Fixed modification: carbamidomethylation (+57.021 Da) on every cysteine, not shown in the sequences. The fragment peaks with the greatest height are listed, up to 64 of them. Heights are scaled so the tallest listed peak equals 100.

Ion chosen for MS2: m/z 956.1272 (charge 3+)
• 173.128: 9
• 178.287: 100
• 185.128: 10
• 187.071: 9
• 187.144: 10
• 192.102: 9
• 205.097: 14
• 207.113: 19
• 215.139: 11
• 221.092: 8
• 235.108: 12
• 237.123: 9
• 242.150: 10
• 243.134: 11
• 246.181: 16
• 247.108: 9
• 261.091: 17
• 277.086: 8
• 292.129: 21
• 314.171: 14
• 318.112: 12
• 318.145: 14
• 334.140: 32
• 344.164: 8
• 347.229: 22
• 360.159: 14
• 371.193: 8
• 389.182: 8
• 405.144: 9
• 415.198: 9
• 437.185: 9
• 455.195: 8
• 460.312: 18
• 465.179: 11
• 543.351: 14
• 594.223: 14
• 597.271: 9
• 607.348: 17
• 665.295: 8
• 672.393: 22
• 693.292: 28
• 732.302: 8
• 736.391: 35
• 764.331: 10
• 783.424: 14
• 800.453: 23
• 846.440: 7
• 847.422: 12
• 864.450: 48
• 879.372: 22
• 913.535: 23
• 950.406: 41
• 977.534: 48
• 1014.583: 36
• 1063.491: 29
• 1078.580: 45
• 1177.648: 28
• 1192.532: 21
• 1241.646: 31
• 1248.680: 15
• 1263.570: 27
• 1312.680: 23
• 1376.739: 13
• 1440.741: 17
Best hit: FGEMEVWALEAYGAAYTLQEM(+15.99)LTVK
Assignment confidence: very high
Mods: oxidation on M21
Molecular formula: C131H196N28O40S2
Calculated monoisotopic mass: 2865.3605 Da
Mass error: -0.3 ppm
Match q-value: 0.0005
Residues the ladder does not order: F1-G2, G13-A14, V24-K25
Labelled peaks: 977.534: y8, 864.450: y7, 1078.580: y9, 950.406: b8, 1014.583: y9-CH4SO, 736.391: y6, 334.140: b3, 1241.646: y10, 1063.491: b9, 1177.648: y10-CH4SO, 693.292: b6, 1263.570: b11, 913.535: y8-CH4SO, 800.453: y7-CH4SO, 1312.680: y11, 672.393: y6-CH4SO, 347.229: y3, 879.372: b7, 1192.532: b10, 292.129: int AYG, 207.113: int AY-CO, 460.312: y4, 1440.741: y13, 607.348: y5, 261.091: int EM, 246.181: y2, 1248.680: y11-CH4SO, 594.223: b5, 205.097: b2, 543.351: y5-CH4SO, 360.159: int MEV, 314.171: int ALE, 1376.739: y13-CH4SO, 235.108: int AY, 847.422: y7-NH3, 318.112: int GEM, 465.179: b4, 243.134: int LE, 215.139: int TL, 242.150: int LQ, 185.128: int AL, 187.144: int TL-CO, 405.144: int QEM(+15.99), 415.198: int EVW, 187.071: int GE, 437.185: a4, 277.086: int EM(+15.99), 221.092: int YG, 665.295: a6, 371.193: int LQE, 846.440: y7-H2O

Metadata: Sampled organism(s): Escherichia coli. Experimental condition: run type: fraction series; strain: K12; material: affinity pull-down eluate from cell lysate; genotype: SPA-tagged yacL; treatment: anti-FLAG pull-down, bait YacL; extract: sulfo-SDA crosslinked tryptic peptides, peptide size exclusion fraction; fraction: SEC fraction 06. Enzyme: trypsin. The mass spectrometer was Orbitrap Fusion Lumos.